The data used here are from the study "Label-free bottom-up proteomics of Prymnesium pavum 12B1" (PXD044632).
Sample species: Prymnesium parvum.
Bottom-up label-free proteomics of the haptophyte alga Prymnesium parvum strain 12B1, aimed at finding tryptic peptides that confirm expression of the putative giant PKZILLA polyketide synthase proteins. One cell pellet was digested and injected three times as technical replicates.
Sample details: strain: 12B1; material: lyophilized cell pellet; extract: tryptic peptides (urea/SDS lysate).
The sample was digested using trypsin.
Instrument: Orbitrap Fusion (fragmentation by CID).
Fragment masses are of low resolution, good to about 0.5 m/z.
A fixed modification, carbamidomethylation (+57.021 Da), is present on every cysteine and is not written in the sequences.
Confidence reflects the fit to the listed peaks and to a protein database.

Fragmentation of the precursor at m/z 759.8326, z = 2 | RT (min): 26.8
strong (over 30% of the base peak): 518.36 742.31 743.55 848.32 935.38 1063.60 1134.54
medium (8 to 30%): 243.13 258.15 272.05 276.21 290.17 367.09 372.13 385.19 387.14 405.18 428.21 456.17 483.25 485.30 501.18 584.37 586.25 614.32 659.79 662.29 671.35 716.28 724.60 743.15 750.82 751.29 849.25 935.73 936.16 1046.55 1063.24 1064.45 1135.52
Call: AEALAQSGEQEDDR
Match probability: 0.99
PTMs: none; Mass error: -5.8 ppm; Share of listed intensity explained: 41%; Bonds covered: 10 of 13; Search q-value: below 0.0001; Taxon: Prymnesium parvum; Measured neutral mass: 1517.651 Da
Fragment annotation:
| m/z | ion |
|---|---|
| 272.05 | b3 |
| 290.17 | y2 |
| 385.19 | b4 |
| 387.14 | y3-H2O |
| 405.18 | y3 |
| 428.21 | a5 |
| 456.17 | b5 |
| 584.37 | b6 |
| 659.79 | y12²⁺ |
| 662.29 | y5 |
| 671.35 | b7 |
| 724.60 | y13²⁺ |
| 750.82 | prec-H2O²⁺ |
| 848.32 | y7 |
| 849.25 | y7+i |
| 935.38 | y8 |
| 1063.60 | y9 |
| 1064.45 | y9+i |
| 1134.54 | y10 |
| 1135.52 | y10+i |